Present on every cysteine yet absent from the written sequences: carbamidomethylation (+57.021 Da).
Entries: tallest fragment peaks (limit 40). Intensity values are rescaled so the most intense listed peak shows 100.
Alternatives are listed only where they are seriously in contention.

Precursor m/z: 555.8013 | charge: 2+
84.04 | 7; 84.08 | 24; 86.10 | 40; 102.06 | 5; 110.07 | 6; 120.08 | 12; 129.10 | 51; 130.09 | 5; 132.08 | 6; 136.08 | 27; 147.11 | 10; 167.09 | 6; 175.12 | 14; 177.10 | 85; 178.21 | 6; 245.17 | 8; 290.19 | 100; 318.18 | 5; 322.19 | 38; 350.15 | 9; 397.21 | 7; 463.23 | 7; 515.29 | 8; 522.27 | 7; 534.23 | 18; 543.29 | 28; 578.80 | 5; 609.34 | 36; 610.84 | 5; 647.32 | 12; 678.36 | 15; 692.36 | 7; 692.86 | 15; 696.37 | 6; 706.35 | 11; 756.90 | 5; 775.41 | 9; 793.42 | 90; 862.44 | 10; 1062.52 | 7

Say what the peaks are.
y1 at 147.11 | y5 at 609.34 | y6 at 696.37 | y7 at 793.42 | y7^2+ at 397.21 | b2 at 318.18 | y1-H2O at 129.10 | y1-NH3 at 130.09 | y4-H2O at 463.23 | y6-H2O at 678.36 | y7-H2O at 775.41 | a2 at 290.19 | int. PSKNGY at 647.32 | Imm-K-NH3 at 84.08 | Imm-F at 120.08 | Imm-Y at 136.08

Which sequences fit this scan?
1) (ac)-FKPSKNGYK: 99%

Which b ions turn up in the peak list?
b2.